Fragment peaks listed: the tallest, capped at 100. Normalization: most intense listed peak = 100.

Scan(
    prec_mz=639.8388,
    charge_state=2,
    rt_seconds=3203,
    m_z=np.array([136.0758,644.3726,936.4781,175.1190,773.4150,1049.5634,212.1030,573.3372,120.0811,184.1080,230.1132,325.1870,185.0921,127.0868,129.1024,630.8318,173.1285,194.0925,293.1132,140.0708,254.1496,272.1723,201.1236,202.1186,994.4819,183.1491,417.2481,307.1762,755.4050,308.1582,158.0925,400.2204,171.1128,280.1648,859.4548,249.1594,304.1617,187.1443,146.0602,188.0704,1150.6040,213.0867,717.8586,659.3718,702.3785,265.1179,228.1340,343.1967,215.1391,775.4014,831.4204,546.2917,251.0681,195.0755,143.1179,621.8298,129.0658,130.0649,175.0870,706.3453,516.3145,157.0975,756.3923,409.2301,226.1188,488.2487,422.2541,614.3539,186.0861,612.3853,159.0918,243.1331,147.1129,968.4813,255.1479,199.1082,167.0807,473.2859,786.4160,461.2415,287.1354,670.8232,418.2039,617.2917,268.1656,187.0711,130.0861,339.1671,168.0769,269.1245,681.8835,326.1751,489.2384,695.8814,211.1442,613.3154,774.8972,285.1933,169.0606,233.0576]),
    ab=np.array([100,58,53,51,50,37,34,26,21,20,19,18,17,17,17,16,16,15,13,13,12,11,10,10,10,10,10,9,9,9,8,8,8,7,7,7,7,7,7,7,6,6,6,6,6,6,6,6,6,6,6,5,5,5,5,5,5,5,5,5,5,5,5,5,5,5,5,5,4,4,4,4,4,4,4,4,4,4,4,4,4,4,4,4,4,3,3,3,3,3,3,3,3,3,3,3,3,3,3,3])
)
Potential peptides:
  QTLYEAGVLER 0.99
PTMs: none | Formula: C56H91N15O19 | Monoisotopic mass: 1277.6616 Da | Backbone bonds with an ion: 10 of 10 | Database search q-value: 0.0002 | From protein: Uncharacterized protein (PTSG_09450, F2UMN3) | Protein positions: 147-157 | Taxon: Salpingoeca rosetta | Measured neutral mass: 1277.663 Da | Stretches of unproven order: none
Labelled peaks:
136.0758: imm Y
644.3726: y6
936.4781: y8
175.1190: y1
773.4150: y7
1049.5634: y9
212.1030: b2-H2O
573.3372: y5
230.1132: b2
325.1870: b3-H2O
129.1024: int GV-CO
630.8318: precursor-H2O++
293.1132: int YE
202.1186: a2
417.2481: y3
755.4050: y7-H2O
158.0925: y1-NH3
400.2204: y3-NH3
304.1617: y2
187.1443: int TL-CO
1150.6040: y10
213.0867: b2-NH3
265.1179: int YE-CO
228.1340: int AGV
343.1967: b3
215.1391: int TL
129.0658: int AG
706.3453: b6
516.3145: y4
157.0975: int GV
756.3923: y7-NH3
488.2487: b4-H2O
243.1331: int LE
287.1354: y2-NH3
617.2917: b5-H2O
326.1751: b3-NH3
489.2384: b4-NH3

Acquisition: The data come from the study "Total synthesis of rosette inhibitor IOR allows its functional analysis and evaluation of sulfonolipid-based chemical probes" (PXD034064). Cleaved with trypsin.